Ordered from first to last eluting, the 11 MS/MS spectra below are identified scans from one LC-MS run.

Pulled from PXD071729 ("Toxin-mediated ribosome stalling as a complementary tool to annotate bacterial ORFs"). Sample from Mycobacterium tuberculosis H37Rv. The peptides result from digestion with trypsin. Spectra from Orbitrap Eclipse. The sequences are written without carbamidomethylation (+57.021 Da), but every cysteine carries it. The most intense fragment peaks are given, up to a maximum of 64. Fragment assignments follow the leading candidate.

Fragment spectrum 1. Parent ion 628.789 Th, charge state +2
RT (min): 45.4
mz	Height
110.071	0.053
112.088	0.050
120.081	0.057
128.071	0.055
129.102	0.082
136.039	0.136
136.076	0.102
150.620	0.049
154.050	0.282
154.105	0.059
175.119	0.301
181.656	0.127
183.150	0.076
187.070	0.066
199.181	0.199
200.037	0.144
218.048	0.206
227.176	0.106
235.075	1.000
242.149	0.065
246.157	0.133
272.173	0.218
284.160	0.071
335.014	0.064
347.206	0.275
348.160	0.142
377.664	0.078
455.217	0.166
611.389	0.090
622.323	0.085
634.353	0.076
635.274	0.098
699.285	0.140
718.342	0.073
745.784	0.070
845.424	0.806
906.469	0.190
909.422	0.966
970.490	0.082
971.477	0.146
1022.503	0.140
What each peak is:
y1-H2O	129.10
b2	235.08
b3-CH4SO	284.16
b3	348.16
y8^2	455.22
y6	699.29
y8-CH4SO	845.42
y8	909.42
y9	1022.50
Possible peptides: {"SM[Oxidation]IPLGSCTM[Oxidation]K": "90%"}
PTMs: oxidation on M2 and oxidation on M10
Backbone bonds with an ion: 3 of 10
Order not fixed by the main ion series: S1-M2, P4-L5, G6-K11

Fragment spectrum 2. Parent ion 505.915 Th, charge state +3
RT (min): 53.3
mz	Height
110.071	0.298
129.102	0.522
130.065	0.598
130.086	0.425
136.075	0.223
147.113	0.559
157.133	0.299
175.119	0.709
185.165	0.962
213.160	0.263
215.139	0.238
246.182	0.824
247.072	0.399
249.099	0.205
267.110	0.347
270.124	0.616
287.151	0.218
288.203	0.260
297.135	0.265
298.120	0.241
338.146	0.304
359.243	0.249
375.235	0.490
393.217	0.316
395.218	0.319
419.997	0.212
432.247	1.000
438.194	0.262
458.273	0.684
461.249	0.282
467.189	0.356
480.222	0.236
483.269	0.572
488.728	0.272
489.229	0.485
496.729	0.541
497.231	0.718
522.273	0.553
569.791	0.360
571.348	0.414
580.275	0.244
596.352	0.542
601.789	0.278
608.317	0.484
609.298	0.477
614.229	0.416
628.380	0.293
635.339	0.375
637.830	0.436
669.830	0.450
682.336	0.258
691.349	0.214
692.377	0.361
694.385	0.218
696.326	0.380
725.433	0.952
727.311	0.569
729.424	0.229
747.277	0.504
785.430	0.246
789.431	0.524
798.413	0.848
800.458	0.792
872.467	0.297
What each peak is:
H immonium	110.07
a2	157.13
y1	175.12
y2	288.20
y3	375.24
y7^2	395.22
y4-CH4SO	458.27
b9-H2O^2	488.73
y4	522.27
y10-CH4SO^2	569.79
b5	580.28
y10^2	601.79
y6-CH4SO	628.38
y6	692.38
y7-CH4SO	725.43
b6	727.31
y7	789.43
y8-CH4SO	872.47
Possible peptides: {"IAEHEM[Oxidation]PGLM[Oxidation]SLR": "99%"}
PTMs: oxidation on M6 and oxidation on M10
Backbone bonds with an ion: 8 of 12
Order not fixed by the main ion series: I1-E3, H4-E5, G8-L9

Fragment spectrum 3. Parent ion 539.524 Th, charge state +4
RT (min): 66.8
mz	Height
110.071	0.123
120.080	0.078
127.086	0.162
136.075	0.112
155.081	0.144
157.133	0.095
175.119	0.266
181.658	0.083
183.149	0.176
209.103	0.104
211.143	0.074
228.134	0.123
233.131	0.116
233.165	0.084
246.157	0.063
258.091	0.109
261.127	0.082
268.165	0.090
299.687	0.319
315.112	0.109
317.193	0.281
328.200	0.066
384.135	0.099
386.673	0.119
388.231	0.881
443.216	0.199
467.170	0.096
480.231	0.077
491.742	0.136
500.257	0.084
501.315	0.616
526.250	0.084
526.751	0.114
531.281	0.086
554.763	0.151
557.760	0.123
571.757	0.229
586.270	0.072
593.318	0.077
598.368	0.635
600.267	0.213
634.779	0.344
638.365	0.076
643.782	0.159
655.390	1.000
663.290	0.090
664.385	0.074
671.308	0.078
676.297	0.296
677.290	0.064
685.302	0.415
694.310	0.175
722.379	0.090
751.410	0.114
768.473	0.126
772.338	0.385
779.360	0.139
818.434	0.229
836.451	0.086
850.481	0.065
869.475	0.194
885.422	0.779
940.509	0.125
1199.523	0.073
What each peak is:
H immonium	110.07
int(GP-CO)	127.09
Y immonium	136.08
int(GP)	155.08
y1	175.12
int(LP-CO)	183.15
int(LP)	211.14
y2	246.16
int(PC)	258.09
int(IGP)	268.17
y6^2	299.69
int(PCG)	315.11
y3	317.19
y7^2	328.20
b6^2	386.67
y4	388.23
b7^2	443.22
int(HRAD)	480.23
b8^2	491.74
y5	501.32
b9^2	571.76
b4	586.27
y6	598.37
b10^2	600.27
b11-H2O^2	634.78
y7-NH3	638.37
b11^2	643.78
y7	655.39
b12-H2O^2	685.30
b12^2	694.31
y8	768.47
b6	772.34
b14^2	779.36
b7	885.42
b10	1199.52
Possible peptides: {"YEHRADLPCGSTIGPLAAAR": "99%"}
PTMs: only the fixed ones
Backbone bonds with an ion: 15 of 19
Order not fixed by the main ion series: Y1-R4, A5-D6

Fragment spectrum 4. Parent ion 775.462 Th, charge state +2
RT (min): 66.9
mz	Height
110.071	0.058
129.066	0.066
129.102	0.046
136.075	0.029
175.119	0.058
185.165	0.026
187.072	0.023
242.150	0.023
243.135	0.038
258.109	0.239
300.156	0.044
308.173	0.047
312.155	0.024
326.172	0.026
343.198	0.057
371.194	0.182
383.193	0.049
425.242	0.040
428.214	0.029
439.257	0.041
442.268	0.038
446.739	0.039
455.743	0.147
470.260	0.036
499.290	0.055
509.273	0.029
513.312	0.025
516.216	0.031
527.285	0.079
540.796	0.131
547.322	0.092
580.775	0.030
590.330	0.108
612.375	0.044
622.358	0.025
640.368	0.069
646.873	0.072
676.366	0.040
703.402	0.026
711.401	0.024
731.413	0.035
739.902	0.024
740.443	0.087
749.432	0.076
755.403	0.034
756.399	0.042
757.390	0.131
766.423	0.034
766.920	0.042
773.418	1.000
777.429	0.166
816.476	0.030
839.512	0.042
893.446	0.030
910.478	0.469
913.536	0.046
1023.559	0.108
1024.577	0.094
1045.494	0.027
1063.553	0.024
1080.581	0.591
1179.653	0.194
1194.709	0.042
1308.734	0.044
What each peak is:
y1	175.12
y5	513.31
b6-H2O	622.36
b6	640.37
b7	711.40
y8	740.44
y9	839.51
y11	1024.58
y13	1194.71
y14	1308.73
Possible peptides: {"LKNGLNAVGVAPIAGR": "90%"}
PTMs: none
Backbone bonds with an ion: 8 of 15
Order not fixed by the main ion series: L1-K2, G4-L5, G9-A11, P12-G15
Likely interfering peptide: AGELVGLHPEATISR, 2+, precursor 775.42. Ions: b2 129.07, b3 258.11, b4 371.19, b5 470.26, y7 773.42, y9 1023.56, y10 1080.58

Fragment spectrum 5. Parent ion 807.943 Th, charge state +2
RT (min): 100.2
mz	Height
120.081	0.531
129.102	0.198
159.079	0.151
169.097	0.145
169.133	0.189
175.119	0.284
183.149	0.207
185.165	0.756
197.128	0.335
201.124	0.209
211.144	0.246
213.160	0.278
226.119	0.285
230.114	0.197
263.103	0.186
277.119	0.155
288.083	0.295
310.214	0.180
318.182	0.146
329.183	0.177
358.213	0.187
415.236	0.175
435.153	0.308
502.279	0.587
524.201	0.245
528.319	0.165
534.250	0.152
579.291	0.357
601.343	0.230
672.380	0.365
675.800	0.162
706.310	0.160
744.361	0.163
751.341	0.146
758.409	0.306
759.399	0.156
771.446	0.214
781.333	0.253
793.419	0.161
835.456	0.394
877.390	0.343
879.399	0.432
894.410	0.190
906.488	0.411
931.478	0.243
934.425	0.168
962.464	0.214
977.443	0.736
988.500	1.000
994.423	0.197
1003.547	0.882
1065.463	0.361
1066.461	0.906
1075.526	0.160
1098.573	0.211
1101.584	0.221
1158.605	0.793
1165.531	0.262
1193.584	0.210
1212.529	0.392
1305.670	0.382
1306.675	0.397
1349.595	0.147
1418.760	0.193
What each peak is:
F immonium	120.08
a2	169.13
y1	175.12
b2	197.13
b3	310.21
int(LFG)	318.18
int(PLF)	358.21
int(PLFG)	415.24
int(PLFGL)	528.32
y7	601.34
y8	672.38
y16^2	758.41
y9	771.45
y10	931.48
y11	988.50
y12	1101.58
y13	1158.61
y14	1305.67
y14 isotope	1306.68
y15	1418.76
Possible peptides: {"VPLFGLGCVAGAAGVAR": "99%"}
PTMs: only the fixed ones
Backbone bonds with an ion: 11 of 16
Order not fixed by the main ion series: G11-A16

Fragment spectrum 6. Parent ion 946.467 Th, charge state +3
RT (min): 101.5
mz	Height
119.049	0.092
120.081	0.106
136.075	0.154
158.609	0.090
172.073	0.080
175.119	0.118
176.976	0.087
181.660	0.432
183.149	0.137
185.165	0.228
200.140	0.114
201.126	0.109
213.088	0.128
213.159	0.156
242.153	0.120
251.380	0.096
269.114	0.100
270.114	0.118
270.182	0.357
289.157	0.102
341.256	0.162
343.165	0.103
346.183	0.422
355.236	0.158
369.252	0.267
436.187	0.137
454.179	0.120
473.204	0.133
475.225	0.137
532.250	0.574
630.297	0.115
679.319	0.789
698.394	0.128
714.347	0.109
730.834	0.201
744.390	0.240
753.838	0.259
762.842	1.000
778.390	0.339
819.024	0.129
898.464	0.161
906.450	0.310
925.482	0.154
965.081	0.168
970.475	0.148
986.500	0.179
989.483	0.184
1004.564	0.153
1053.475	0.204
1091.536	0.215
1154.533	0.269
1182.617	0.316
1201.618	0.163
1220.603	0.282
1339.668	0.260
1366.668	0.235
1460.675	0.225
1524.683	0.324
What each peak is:
F immonium	120.08
int(GGG)	172.07
y1	175.12
a2	185.17
int(PD)	213.09
b2	213.16
b3	270.18
y3	289.16
a4	341.26
int(VEN)	343.17
y4	346.18
int(VGVV)	355.24
b4	369.25
y5	475.23
y6	532.25
y7	679.32
y15-H2O^2	753.84
y15^2	762.84
y8	778.39
y9	906.45
b10	986.50
y20-H2O^2	989.48
y10	1053.48
y11	1154.53
b12-H2O	1182.62
y15-CH4SO	1460.68
y15	1524.68
Possible peptides: {"IVGVVENMSGLTLPDGTTM[Oxidation]QVFGEGGGR": "99%"}
PTMs: oxidation on M19
Backbone bonds with an ion: 15 of 27
Order not fixed by the main ion series: I1-V2, V5-G10, L11-L13, P14-T17

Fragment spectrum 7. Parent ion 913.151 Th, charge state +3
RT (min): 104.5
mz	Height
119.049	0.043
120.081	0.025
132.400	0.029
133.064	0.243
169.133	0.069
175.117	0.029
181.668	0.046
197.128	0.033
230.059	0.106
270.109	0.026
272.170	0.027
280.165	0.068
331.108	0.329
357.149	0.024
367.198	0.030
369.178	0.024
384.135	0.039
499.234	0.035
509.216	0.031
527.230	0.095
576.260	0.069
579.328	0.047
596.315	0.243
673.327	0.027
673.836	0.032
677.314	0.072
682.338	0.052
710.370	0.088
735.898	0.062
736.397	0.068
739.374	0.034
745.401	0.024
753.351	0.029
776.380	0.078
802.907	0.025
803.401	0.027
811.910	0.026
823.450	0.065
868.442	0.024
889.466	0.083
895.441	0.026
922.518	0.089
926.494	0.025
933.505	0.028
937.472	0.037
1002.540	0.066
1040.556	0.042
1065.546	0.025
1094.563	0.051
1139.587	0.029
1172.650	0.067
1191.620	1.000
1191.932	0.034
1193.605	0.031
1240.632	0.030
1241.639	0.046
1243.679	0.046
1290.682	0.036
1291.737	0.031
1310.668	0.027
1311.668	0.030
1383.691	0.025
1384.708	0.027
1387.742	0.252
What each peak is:
y5	576.26
y6	677.31
b15-H2O^2	682.34
b16-NH3^2	739.37
b8	753.35
y7	776.38
b18-H2O^2	802.91
b18-NH3^2	803.40
b18^2	811.91
b19^2	868.44
y8	889.47
b10	937.47
y9	1002.54
b11	1065.55
y11	1172.65
y12	1243.68
Possible peptides: {"AASESAVHLAQGGTTLAGLLLVTGEQDK": "90%"}
PTMs: none
Backbone bonds with an ion: 11 of 27
Order not fixed by the main ion series: A1-H8, L9-A10, G12-L16, G24-K28

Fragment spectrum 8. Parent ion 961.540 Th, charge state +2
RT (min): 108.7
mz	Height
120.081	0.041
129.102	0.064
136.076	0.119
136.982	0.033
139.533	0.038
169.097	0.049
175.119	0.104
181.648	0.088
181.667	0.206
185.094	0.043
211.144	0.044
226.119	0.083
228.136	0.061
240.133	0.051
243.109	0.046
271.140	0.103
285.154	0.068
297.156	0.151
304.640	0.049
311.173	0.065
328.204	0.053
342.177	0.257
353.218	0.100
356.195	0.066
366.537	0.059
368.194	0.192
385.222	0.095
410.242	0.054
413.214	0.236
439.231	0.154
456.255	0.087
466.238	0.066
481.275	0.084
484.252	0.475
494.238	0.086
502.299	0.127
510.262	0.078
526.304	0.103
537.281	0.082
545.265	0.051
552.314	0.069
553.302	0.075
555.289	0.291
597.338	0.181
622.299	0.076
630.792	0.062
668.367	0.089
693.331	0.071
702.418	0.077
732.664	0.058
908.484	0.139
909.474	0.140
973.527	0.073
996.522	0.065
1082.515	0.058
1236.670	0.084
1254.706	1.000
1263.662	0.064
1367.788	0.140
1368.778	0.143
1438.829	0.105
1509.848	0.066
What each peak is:
y1-H2O	129.10
int(PA)	169.10
int(LP)	211.14
int(GNA)	243.11
b4	271.14
int(IGN)	285.15
b5	342.18
int(AALP)	353.22
int(IGNA)	356.20
a6	385.22
b6	413.21
a7	456.26
b7-H2O	466.24
b7	484.25
y5	502.30
b8-H2O	537.28
int(PALAAE)	553.30
b8	555.29
b9	668.37
y7	702.42
y10	973.53
y13	1254.71
y14	1367.79
y15	1438.83
Possible peptides: {"AGAAAAAALPALAAESIGNAIK": "90%"}
PTMs: none
Backbone bonds with an ion: 9 of 21
Order not fixed by the main ion series: A1-A4, P10-L12, A13-E15, S16-I17, G18-K22

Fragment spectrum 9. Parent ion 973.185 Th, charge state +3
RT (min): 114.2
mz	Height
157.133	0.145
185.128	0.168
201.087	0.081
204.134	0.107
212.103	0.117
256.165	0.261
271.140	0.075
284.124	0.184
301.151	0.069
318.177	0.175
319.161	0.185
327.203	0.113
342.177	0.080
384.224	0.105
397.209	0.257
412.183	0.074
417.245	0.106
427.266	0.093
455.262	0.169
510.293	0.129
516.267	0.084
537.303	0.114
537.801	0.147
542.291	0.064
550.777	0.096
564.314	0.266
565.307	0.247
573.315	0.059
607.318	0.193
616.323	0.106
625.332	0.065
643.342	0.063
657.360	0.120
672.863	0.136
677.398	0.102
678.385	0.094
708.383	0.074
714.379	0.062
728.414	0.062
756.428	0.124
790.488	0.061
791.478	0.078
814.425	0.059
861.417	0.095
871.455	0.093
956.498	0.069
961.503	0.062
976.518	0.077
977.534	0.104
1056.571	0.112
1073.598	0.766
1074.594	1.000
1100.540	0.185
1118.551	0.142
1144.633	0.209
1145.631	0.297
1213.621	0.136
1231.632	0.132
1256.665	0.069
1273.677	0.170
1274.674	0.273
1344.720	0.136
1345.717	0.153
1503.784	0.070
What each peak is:
a2	157.13
b2	185.13
int(AE)	201.09
y2	204.13
b3	256.17
int(VNG)	271.14
int(PGE)	284.12
y3-NH3	301.15
y3	318.18
b4	327.20
b5	384.22
int(PGEL)	397.21
y4	417.25
a6	427.27
b6	455.26
int(PGELI)	510.29
y10^2	537.30
y10^2 isotope	537.80
b7	542.29
y5	564.31
b8-H2O	625.33
b8	643.34
int(PGELIF)	657.36
y13^2	672.86
y6	677.40
b9	714.38
y7	790.49
b10	861.42
y10-NH3	1056.57
y10	1073.60
y10 isotope	1074.59
b13-H2O	1100.54
b13	1118.55
y11	1144.63
b14-H2O	1213.62
b14	1231.63
y12	1273.68
b15	1344.72
b15 isotope	1345.72
Possible peptides: {"ALAAGASTAM[Oxidation]LGSLLAGTAEAPGELIFVNGK": "99%"}
PTMs: oxidation on M10
Backbone bonds with an ion: 22 of 30
Order not fixed by the main ion series: A1-L2, L11-S13, A16-T18, P22-E24, G30-K31

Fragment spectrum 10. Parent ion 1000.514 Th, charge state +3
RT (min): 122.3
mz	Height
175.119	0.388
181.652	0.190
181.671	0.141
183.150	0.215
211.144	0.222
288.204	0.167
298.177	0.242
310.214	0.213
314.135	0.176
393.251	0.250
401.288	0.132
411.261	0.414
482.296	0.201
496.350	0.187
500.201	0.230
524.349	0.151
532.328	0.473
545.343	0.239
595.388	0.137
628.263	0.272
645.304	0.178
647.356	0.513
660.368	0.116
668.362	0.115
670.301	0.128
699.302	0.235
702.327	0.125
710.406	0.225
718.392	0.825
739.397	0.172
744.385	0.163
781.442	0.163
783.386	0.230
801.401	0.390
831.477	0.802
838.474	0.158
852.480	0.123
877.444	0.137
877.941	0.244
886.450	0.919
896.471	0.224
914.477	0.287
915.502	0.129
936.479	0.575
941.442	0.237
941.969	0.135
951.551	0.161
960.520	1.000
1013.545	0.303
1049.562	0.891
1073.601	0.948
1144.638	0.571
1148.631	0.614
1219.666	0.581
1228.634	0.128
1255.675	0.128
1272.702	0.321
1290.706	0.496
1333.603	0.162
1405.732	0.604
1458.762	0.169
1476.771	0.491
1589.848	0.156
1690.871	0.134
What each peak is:
y1	175.12
y2	288.20
int(PDT)	314.14
y3	401.29
int(PDTGE)	500.20
y4	532.33
y5	647.36
b7-H2O	670.30
y6	718.39
b8-H2O	783.39
b8	801.40
y7	831.48
y16-H2O^2	877.44
y16-NH3^2	877.94
y16^2	886.45
b9-H2O	896.47
b9	914.48
y17-NH3^2	941.97
y8	960.52
b10	1013.55
y9	1073.60
y10	1144.64
b12	1228.63
y11-NH3	1255.68
y11	1272.70
y13	1458.76
Possible peptides: {"LGVDTDSLLVSQPDTGEQALEIADMLIR": "99%"}
PTMs: none
Backbone bonds with an ion: 16 of 27
Order not fixed by the main ion series: L1-L8, S11-Q12, P13-T15, G16-E17
Likely interfering peptide: LPVTLADAAVLFEDSALVR, 2+, precursor 1000.56. Ions: b2 211.14, b3 310.21, b4 411.26, b5 524.35, y5 545.34, y6 660.37, b7 710.41, b8 781.44, b9 852.48, y8 936.48, b10 951.55, y9 1049.56, y10 1148.63, y11 1219.67, y12 1290.71, y13 1405.73, y14 1476.77, y15 1589.85

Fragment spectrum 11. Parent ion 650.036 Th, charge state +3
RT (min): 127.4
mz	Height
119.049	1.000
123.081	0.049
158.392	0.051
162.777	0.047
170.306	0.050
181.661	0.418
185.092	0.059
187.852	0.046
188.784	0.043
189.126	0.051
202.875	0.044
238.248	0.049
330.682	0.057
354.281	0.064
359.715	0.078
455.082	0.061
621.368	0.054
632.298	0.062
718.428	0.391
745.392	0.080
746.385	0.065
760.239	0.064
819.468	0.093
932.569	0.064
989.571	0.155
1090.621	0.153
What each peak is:
y6^2	359.72
y5	621.37
b6	632.30
y6	718.43
b7	745.39
y7	819.47
y9	989.57
y10	1090.62
Possible peptides: {"QTPFSAIITGLTPFLVSR": "90%"}
PTMs: none
Backbone bonds with an ion: 7 of 17
Order not fixed by the main ion series: Q1-A6, G10-L11, F14-R18